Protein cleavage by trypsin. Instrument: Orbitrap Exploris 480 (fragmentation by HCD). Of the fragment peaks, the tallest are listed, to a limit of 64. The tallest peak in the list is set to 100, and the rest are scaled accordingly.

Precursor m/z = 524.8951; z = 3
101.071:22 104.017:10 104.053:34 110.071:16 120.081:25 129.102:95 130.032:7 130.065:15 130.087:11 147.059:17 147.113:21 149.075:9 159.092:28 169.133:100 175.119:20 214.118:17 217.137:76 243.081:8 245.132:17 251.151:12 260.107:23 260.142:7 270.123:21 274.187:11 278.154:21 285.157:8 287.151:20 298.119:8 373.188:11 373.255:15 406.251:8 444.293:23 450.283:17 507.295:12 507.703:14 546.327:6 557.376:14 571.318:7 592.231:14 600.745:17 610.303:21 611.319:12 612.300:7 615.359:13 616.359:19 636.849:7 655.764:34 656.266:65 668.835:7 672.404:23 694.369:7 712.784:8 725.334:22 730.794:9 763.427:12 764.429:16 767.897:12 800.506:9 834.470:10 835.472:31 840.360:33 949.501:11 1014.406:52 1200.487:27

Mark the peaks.
101.071 [Imm-Q], 104.053 [Imm-M], 129.102 [y1-H2O], 130.087 [y1-NH3], 147.113 [y1], 159.092 [Imm-W], 217.137 [a2], 245.132 [b2], 260.107 [int(MQ)], 260.142 [y2-H2O], 278.154 [y2], 373.188 [b3], 406.251 [y3], 507.295 [y4], 507.703 [y8++], 592.231 [y9-NH3++], 600.745 [y9++], 610.303 [y5], 655.764 [y10-H2O++], 656.266 [y10-NH3++], 725.334 [y6], 840.360 [y7], 1014.406 [y8], 1200.487 [y9]

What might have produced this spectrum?
* LMQWC(+71.04)DDCTKMK (confidence 90%)

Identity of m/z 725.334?
That peak, m/z 725.334, is y6: the last 6 residues (DCTKMK), charge 1+.

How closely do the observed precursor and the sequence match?
Calculated m/z 524.8941 implies an error of +1.9 ppm.